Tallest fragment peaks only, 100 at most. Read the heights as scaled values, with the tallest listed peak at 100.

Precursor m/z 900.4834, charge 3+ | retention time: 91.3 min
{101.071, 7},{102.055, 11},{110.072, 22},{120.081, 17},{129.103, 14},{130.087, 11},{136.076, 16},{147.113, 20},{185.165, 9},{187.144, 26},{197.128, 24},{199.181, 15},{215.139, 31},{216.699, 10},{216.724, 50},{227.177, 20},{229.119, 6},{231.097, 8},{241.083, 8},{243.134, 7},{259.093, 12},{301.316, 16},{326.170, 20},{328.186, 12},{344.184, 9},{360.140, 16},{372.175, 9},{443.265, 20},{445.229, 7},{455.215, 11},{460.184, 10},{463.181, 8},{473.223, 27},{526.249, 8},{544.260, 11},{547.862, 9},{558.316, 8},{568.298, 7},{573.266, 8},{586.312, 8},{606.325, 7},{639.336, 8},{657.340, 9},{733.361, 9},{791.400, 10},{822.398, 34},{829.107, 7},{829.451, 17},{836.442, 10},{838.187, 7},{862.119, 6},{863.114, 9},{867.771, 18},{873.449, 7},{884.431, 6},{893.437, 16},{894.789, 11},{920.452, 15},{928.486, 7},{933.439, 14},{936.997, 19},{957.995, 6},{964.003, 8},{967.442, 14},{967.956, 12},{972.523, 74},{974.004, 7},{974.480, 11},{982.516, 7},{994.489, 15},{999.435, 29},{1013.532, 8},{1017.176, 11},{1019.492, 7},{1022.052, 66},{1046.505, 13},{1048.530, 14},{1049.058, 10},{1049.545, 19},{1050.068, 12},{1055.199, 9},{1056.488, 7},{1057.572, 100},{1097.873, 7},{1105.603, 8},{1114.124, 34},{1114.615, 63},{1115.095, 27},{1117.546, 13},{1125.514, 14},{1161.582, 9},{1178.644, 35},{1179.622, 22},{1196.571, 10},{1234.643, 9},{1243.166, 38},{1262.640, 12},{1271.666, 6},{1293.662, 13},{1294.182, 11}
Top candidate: LTEELAVANNRIITLQEEMERVK, 99%
Modified residues: none | Molecular formula: C115H199N33O39S | Monoisotopic mass: 2698.4324 Da | Mass error: -1.5 ppm | Explained intensity: 52% | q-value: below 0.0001 | Protein's organism: Mus musculus | Observed mass: 2698.428 Da | Order not shown by the fragments: N9-R11, L15-Q16, E18-V22
Fragment matches:
101.071 → imm. Q
102.055 → imm. E
129.103 → y1-H2O
130.087 → y1-NH3
147.113 → y1
187.144 → a2
197.128 → b2-H2O
199.181 → int(II-CO)
215.139 → b2
227.177 → int(II)
231.097 → int(TE)
241.083 → int(EE-H2O)
243.134 → int(EL)
259.093 → int(EE)
326.170 → b3-H2O
344.184 → b3
360.140 → int(TEE)
372.175 → int(EEL)
445.229 → a4
455.215 → b4-H2O
473.223 → b4
558.316 → a5
568.298 → b5-H2O
586.312 → b5
606.325 → b11^2+
639.336 → b6-H2O
657.340 → b6
791.400 → y6
829.107 → y21^3+
920.452 → y7
928.486 → y15-NH3^2+
936.997 → y15^2+
964.003 → y16-NH3^2+
972.523 → y16^2+
1013.532 → y17-NH3^2+
1022.052 → y17^2+
1049.058 → y18-NH3^2+
1057.572 → y18^2+
1105.603 → y19-NH3^2+
1114.124 → y19^2+
1161.582 → y9
1178.644 → y20^2+
1234.643 → y21-NH3^2+
1243.166 → y21^2+
1262.640 → y10
1293.662 → y22^2+

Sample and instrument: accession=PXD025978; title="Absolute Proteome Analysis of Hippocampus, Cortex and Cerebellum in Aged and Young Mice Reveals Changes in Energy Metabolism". The sample analysed here came from Mus musculus. Experimental condition: strain: C57BL/10J; extract: SDS lysate, MED FASP LysC and trypsin digest. The enzyme used for digestion was trypsin. The instrument in this experiment was Q Exactive HF; ions were fragmented by HCD.